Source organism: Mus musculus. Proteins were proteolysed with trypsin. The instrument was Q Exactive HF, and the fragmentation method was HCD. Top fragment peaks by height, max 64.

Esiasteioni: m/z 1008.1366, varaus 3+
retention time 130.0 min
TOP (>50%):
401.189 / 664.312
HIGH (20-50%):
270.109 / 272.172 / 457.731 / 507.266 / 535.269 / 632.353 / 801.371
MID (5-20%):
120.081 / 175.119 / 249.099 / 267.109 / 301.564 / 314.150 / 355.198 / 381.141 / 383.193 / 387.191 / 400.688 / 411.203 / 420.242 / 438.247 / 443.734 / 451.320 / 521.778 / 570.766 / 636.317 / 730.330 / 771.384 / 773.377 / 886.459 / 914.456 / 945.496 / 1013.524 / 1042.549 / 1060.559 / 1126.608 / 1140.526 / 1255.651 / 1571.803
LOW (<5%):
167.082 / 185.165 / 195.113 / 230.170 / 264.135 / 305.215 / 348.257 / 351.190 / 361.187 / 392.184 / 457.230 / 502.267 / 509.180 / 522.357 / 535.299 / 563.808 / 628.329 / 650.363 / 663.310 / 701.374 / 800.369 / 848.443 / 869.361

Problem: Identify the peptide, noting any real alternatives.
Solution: [+304.2071]-DDEHIVLEPGDLFPPFS[+79.9663]PPPS[+79.9663]PR (confident, 99%)

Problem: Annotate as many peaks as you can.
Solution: 175.119 is y1, 272.172 is y2, 730.330 is y6, 420.242 is b1, 535.269 is b2, 664.312 is b3, 801.371 is b4, 401.189 is b4^2, 914.456 is b5, 457.731 is b5^2, 1013.524 is b6, 507.266 is b6^2, 1126.608 is b7, 563.808 is b7^2, 1255.651 is b8, 628.329 is b8^2, 438.247 is y4-H3PO4, 535.299 is y5-H3PO4, 632.353 is y6-H3PO4, 1140.526 is y10-H3PO4, 570.766 is y10-H3PO4^2, 392.184 is b4-H2O^2, 636.317 is a3, 773.377 is a4, 886.459 is a5, 195.113 is internal PP, 249.099 is internal EH-H2O, 267.109 is internal EH, 270.109 is internal PGD, 383.193 is internal PGDL, 509.180 is internal PPFS[+79.9663], 120.081 is imm F, 305.215 is intact tag

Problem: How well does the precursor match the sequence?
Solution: The calculated m/z equals 1008.1368; accordingly, the error equals -0.2 ppm.